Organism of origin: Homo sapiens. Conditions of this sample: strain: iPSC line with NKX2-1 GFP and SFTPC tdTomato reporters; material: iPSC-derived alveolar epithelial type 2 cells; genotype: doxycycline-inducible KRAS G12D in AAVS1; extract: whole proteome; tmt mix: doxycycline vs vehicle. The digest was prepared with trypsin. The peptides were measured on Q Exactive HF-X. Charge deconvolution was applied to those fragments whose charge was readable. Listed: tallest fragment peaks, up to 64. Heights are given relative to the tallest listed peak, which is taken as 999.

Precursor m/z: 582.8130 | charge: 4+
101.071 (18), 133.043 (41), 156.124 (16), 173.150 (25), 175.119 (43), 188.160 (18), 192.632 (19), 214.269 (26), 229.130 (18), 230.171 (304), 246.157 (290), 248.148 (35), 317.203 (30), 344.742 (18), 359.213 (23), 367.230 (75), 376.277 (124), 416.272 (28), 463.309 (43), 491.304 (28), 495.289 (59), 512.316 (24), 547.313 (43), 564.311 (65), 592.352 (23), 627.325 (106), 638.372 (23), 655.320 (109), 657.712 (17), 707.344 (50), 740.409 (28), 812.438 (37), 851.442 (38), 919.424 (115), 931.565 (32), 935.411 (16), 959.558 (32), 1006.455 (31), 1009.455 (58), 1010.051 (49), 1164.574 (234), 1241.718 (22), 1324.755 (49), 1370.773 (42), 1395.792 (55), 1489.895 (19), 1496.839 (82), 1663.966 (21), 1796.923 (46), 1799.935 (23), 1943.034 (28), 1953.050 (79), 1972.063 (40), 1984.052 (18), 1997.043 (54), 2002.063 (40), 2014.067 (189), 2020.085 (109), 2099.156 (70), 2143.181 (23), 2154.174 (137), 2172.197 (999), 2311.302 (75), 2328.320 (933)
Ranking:
  (tmt)-HQC(cam)ITAM(ox)K(tmt)EYESK(tmt) (prob. 90%)
Molecular formula: C92[13C]12H169N22[15N]3O30S2
Calculated mass: 2327.2222 Da
Error: +0.3 ppm
Share of listed intensity explained: 21%
Backbone bonds with an ion: 7 of 12
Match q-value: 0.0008
Precursor neutral mass: 2327.223 Da
Labelled peaks:
Q immonium: 101.071
C(cam) immonium: 133.043
whole tag: 230.171
b2(2+): 248.148
b1: 367.230
y1: 376.277
y2: 463.309
b2: 495.289
y3: 592.352
a3: 627.325
b3: 655.320
b5-18: 851.442
y6: 1241.718
y7-64: 1324.755
y8-64: 1395.792
y9-64: 1496.839